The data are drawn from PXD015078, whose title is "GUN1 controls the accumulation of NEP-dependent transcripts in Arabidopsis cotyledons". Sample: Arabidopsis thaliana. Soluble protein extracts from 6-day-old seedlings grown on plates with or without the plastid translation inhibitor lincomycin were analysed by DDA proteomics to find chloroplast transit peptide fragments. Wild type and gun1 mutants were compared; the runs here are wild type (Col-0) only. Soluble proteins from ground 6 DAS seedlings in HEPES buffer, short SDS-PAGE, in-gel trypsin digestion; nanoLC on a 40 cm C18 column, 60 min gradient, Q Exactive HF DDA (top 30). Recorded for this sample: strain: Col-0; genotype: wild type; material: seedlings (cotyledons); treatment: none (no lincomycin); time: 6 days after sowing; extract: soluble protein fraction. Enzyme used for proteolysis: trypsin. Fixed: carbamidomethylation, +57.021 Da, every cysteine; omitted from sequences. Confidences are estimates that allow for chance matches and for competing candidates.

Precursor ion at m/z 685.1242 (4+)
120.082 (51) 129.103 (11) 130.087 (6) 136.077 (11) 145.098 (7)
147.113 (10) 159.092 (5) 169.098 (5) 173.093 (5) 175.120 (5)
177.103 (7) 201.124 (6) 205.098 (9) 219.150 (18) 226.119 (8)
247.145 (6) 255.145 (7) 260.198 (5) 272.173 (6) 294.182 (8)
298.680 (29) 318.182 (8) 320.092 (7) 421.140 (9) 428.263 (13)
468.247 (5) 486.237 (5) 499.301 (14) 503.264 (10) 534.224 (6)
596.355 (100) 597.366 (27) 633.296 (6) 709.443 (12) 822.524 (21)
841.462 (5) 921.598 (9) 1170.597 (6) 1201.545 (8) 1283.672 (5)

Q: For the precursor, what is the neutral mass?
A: 2736.468 Da; that is (m/z − 1.00728) times 4.

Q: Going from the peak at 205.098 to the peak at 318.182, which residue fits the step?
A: Peak-to-peak difference 113.084; matches leucine or isoleucine (L/I), residue mass 113.084.

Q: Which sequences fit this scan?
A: GFLGQPQLEEALTGM(ox)DLVIIPAGVPR (secure)

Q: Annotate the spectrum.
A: 120.082 (immonium F), 169.098 (internal PA), 175.120 (y1), 177.103 (a2), 205.098 (b2), 226.119 (internal QP), 255.145 (y2-NH3), 272.173 (y2), 298.680 (y6^2+), 318.182 (b3), 320.092 (internal GM(ox)D), 421.140 (internal TGM(ox)D), 428.263 (y4), 468.247 (internal PQLE), 486.237 (b5-NH3), 499.301 (y5), 503.264 (b5), 596.355 (y6), 709.443 (y7), 822.524 (y8), 841.462 (b8), 921.598 (y9), 1283.672 (b12)

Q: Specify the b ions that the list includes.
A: b2, b3, b5, b8 and b12.

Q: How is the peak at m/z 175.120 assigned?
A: Peak m/z 175.120 -> y1: the last residue (R), charge 1+.